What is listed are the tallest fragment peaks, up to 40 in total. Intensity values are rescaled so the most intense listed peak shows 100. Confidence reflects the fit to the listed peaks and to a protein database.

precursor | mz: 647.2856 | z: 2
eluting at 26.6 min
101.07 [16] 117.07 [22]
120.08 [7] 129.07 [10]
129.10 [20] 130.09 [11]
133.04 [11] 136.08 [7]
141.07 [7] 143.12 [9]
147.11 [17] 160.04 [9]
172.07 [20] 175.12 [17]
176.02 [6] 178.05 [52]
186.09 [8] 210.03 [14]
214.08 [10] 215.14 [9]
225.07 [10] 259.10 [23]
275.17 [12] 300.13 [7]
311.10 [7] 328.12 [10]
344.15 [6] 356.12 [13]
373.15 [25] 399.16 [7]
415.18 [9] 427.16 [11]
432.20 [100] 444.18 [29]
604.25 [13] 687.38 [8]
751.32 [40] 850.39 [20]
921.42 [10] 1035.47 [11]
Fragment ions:
* 175.12 = y1 +R
* 432.20 = y3 +PC[Carbamidomethyl]
* 604.25 = y5 +GD
* 751.32 = y6 +F
* 850.39 = y7 +V
* 921.42 = y8 +A
* 1035.47 = y9 +N
* 259.10 = b2 +[Carbamidomethyl]-SN
* 373.15 = b3 +N
* 444.18 = b4 +A
* 415.18 = y3-NH3
* 356.12 = b3-NH3
* 427.16 = b4-NH3
* 117.07 = a1
* 186.09 = internal-NA
* 300.13 = internal-NNA
* 120.08 = imm F
* 133.04 = imm C(cam)
Best hit: [Carbamidomethyl]-SNNAVFGDPC[Carbamidomethyl]R
Reliability: 0.65

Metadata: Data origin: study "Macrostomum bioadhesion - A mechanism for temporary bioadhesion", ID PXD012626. Sample organism: Macrostomum lignano. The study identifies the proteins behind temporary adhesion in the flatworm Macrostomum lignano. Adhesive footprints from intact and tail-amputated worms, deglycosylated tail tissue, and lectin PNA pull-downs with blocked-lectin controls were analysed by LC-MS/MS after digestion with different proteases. Experimental condition: strain: DV1; material: adhesive footprints. Digestion: trypsin. The mass spectrometer used was Q Exactive, with HCD as the fragmentation method.